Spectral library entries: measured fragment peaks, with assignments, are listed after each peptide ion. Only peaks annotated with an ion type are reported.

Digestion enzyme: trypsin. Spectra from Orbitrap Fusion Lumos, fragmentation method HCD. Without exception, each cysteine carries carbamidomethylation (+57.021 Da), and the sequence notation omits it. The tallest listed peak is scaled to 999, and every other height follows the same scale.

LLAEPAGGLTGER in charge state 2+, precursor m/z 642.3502
175.1183:199 (y1)
199.1801:213 (a2)
227.1752:265 (b2)
298.2126:121 (b3)
429.2252:182 (y9++)
633.8339:115 (precursor-NH3++)
689.3510:148 (y7)
760.3940:101 (y8)
857.4445:999 (y9)
1057.5220:272 (y11)
Confidence: 99%

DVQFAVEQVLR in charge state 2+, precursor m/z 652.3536
120.0805:999 (imm(F))
175.1184:470 (y1)
187.1072:762 (a2)
343.1610:482 (b3)
536.3007:326 (y9-H2O++)
644.3718:489 (y5)
743.4394:710 (y6)
814.4788:758 (y7)
961.5451:911 (y8)
1089.5936:260 (y9)
Confidence: 99%

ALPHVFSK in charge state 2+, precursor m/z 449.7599
110.0711:37 (imm(H))
120.0804:39 (imm(F))
129.1019:131 (y1-H2O)
130.0860:69 (y1-NH3)
147.1124:138 (y1)
157.1332:736 (a2)
183.1487:47 (internal LP-CO)
185.1280:115 (b2)
207.1235:47 (internal PH-CO)
209.1390:24 (internal HV-CO)
211.1432:29 (internal LP)
216.1338:29 (y2-H2O)
234.1443:90 (y2)
235.1053:20 (internal FS)
235.1183:398 (internal PH)
237.1344:30 (internal HV)
309.1732:219 (y5++)
334.1866:148 (internal PHV)
348.6942:81 (y6-H2O++)
357.6995:999 (y6++)
381.2126:121 (y3)
384.2022:23 (internal HVF)
480.2804:251 (y4)
481.2538:59 (internal PHVF)
568.2866:80 (internal PHVFS)
599.3243:19 (y5-H2O)
617.3387:221 (y5)
696.3812:24 (y6-H2O)
714.3910:637 (y6)
Confidence: 99%

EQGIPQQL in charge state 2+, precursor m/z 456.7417
101.0706:415 (imm(Q))
132.1014:279 (y1)
240.0974:677 (b2-H2O)
242.1493:605 (y2-H2O)
243.1332:600 (y2-NH3)
258.1081:206 (b2)
260.1602:366 (y2)
297.1186:999 (b3-H2O)
315.1293:546 (b3)
354.1765:704 (internal PQQ)
370.2071:87 (y3-H2O)
400.2188:287 (a4)
410.2027:412 (b4-H2O)
428.2130:584 (b4)
468.2448:366 (y4-NH3)
485.2711:678 (y4)
525.2663:122 (b5)
653.3191:301 (b6)
Confidence: 99%